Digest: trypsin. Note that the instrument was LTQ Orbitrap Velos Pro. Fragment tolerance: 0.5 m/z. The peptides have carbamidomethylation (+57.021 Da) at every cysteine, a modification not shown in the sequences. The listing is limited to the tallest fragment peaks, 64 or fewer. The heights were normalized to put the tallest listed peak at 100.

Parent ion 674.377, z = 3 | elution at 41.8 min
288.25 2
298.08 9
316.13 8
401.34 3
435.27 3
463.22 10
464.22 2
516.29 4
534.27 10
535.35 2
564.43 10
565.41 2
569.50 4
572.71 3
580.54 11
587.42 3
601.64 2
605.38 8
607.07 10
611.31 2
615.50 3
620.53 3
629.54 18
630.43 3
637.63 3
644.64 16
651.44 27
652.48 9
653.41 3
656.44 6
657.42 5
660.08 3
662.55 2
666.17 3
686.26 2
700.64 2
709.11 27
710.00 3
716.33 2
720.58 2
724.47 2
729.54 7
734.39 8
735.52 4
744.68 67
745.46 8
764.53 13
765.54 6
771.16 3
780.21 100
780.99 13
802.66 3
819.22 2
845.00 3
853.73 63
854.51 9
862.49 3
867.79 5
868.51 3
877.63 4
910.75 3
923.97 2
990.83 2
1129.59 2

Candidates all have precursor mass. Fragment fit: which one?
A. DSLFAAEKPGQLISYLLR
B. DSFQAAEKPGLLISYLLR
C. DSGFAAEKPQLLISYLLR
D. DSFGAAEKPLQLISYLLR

Answer A: DSLFAAEKPGQLISYLLR.

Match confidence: confident
Assignments: y14^2+ (780.21); y13^2+ (744.68); y15^2+ (853.73); y12^2+ (709.11); y5 (651.44); b12^2+ (629.54); y11^2+ (644.64); y6 (764.53); y10^2+ (580.54); b5 (534.27); b4 (463.22); y16^3+ (607.07); y4 (564.43); y5 M+1 (652.48); b6 (605.38); b7 (734.39); b3 (316.13); b14^2+ (729.54); y6 M+1 (765.54); b5-18 (516.29); y7 (877.63); y3 (401.34); b8 (862.49); b6-18 (587.42); b5 M+1 (535.35); b7-18 (716.33); y4 M+1 (565.41); b4 M+1 (464.22)